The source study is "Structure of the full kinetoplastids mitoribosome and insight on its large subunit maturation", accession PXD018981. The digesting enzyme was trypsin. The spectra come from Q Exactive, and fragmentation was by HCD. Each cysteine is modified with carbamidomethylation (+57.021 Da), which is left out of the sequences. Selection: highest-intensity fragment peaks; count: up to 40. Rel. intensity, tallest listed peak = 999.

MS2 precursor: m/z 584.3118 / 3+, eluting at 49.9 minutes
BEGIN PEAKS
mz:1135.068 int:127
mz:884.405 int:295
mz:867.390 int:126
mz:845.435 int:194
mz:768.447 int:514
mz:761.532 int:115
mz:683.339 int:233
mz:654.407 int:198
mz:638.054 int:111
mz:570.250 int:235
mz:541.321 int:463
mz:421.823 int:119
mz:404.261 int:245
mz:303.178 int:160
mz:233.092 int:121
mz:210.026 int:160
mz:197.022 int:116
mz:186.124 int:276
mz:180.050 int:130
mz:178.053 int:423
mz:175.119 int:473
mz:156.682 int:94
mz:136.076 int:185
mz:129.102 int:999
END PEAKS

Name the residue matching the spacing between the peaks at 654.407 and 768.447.
Spacing 114.040 -> asparagine (N), residue mass 114.043.

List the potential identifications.
[-17.0265]-QSGKGELSNVNLHTKR
Confidence: 0.99

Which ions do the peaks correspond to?
ion	m/z
y1	175.119
int. GK	186.124
y3	404.261
y4	541.321
b6	570.250
y5	654.407
b7	683.339
y6	768.447
b9-NH3	867.390
b9	884.405

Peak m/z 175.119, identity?
Assignment for m/z 175.119: y1, i.e. the last residue (R), charge 1+.

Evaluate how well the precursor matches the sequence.
Using the theoretical m/z of 584.3113, one obtains an error of +0.8 ppm.